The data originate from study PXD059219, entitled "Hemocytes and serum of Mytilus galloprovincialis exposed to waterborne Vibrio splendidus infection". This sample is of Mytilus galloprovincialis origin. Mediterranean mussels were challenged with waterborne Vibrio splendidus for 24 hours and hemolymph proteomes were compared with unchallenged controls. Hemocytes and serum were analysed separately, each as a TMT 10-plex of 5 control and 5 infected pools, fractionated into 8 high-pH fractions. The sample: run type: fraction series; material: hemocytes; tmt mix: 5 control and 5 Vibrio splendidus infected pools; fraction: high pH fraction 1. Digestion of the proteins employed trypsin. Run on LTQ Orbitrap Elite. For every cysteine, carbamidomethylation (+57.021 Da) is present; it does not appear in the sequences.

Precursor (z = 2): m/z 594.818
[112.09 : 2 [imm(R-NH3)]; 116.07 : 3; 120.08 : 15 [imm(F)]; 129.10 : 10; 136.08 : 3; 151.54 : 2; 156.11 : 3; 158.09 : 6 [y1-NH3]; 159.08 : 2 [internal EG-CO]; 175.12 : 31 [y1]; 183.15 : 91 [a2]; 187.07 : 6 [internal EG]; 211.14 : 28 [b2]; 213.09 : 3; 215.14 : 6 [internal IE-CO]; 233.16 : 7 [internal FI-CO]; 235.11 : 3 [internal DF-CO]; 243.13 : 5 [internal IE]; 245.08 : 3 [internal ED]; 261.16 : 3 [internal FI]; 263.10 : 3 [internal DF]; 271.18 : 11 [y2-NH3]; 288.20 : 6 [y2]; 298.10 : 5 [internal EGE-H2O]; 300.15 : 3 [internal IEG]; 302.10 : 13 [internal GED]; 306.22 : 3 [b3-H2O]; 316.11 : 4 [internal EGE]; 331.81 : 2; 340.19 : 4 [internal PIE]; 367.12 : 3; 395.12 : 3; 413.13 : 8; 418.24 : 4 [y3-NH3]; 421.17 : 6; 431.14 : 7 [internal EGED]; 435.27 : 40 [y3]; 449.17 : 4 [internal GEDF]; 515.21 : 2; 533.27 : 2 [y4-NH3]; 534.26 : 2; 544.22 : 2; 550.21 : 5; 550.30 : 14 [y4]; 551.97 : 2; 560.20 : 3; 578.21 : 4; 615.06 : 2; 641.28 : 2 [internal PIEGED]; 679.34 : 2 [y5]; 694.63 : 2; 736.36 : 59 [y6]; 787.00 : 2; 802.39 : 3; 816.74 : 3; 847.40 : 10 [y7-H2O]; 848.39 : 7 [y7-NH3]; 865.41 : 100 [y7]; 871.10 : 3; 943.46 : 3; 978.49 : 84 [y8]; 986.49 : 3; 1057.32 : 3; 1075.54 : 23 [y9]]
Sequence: LPIEGEDFIR (confidence 0.99)
PTMs: none; Monoisotopic mass: 1187.6186 Da; Bond coverage: 9 of 9; Protein: Fibrinogen-related protein 6 (FREP6, E6ZCD8); Position in protein: 23-32; Organism: Mytilus galloprovincialis; Peptide ends: one end was not made by the enzyme; Order not fixed by the main ion series: none